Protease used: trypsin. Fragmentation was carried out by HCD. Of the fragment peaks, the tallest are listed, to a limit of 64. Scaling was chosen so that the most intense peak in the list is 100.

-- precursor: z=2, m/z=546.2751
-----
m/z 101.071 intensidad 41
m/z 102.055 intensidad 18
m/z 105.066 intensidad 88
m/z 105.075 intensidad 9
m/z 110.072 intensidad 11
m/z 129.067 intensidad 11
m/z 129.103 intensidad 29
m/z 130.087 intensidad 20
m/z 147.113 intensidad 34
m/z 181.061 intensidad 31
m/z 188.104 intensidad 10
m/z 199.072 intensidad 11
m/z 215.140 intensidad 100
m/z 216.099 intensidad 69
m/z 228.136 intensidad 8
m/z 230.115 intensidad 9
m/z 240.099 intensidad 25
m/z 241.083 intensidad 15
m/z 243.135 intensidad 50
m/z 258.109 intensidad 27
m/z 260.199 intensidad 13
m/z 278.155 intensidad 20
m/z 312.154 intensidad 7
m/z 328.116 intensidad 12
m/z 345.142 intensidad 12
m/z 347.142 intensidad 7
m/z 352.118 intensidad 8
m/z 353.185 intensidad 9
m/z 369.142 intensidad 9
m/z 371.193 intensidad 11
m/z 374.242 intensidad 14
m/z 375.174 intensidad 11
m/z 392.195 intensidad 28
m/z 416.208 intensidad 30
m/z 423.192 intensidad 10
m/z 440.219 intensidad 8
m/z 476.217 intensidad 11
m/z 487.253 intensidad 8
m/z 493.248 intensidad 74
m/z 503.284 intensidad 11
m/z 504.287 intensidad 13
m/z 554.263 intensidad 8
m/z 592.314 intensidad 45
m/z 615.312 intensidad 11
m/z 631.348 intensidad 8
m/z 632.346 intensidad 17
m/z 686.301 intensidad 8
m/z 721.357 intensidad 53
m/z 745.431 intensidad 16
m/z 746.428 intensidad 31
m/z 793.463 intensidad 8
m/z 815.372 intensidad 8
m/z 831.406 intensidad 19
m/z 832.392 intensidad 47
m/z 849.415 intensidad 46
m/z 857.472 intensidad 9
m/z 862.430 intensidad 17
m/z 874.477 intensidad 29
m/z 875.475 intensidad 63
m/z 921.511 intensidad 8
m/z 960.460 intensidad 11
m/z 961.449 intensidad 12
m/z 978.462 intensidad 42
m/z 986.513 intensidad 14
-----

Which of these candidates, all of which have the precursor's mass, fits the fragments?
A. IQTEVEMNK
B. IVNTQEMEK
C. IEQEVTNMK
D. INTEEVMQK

C, that is, IEQEVTNMK.

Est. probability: 0.99
Ion assignments:
101.071: imm. Q
102.055: imm. E
129.103: y1-18
130.087: y1-17
147.113: y1
188.104: int(TN-28)
215.140: a2
216.099: int(TN)
230.115: int(EQ-28)
240.099: int(EQ-18)
243.135: b2
258.109: int(EQ)
278.155: y2
347.142: int(TNM)
353.185: b3-18
371.193: b3
375.174: y3-17
392.195: y3
416.208: y7-18^2
476.217: y4-17
493.248: y4
592.314: y5
721.357: y6
831.406: y7-18
832.392: y7-17
849.415: y7
978.462: y8